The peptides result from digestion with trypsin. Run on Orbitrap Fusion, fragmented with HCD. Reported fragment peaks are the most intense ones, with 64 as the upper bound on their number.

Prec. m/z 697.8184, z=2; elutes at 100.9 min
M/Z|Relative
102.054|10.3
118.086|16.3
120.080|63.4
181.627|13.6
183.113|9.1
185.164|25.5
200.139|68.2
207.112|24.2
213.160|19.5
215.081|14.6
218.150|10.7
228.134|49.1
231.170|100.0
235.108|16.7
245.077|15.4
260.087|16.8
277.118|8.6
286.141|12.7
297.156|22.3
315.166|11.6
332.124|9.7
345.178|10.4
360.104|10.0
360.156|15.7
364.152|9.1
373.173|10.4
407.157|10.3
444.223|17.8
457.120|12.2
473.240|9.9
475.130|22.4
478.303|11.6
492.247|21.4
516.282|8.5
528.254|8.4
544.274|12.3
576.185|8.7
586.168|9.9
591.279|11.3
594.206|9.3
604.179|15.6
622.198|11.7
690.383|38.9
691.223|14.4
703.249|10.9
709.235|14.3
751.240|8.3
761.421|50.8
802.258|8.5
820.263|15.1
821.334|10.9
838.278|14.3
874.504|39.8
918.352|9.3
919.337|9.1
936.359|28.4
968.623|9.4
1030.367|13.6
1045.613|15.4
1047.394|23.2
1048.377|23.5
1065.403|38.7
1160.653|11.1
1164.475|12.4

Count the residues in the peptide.
The peptide has 12 residues.

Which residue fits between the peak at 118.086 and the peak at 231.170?
Observed difference: 113.084. Matching residue: leucine or isoleucine (L/I). Residue mass: 113.084.

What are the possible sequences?
NLSFEDDDEVLV [confident, 99%]

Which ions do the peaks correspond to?
imm. E 102.054
y1 118.086
imm. F 120.080
a2 200.139
int. SF-CO 207.112
y2-H2O 213.160
b2 228.134
y2 231.170
int. SF 235.108
int. ED 245.077
int. FE 277.118
b3-H2O 297.156
b3 315.166
int. EDD 360.104
int. SFE 364.152
b4-H2O 444.223
int. EDDD 475.130
b5 591.279
b7 821.334
b8-H2O 918.352
b8-NH3 919.337
b8 936.359
b9-H2O 1047.394
b9-NH3 1048.377
b9 1065.403
b10 1164.475

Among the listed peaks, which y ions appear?
y1 and y2.

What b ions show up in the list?
b2, b3, b5, b7, b8, b9 and b10.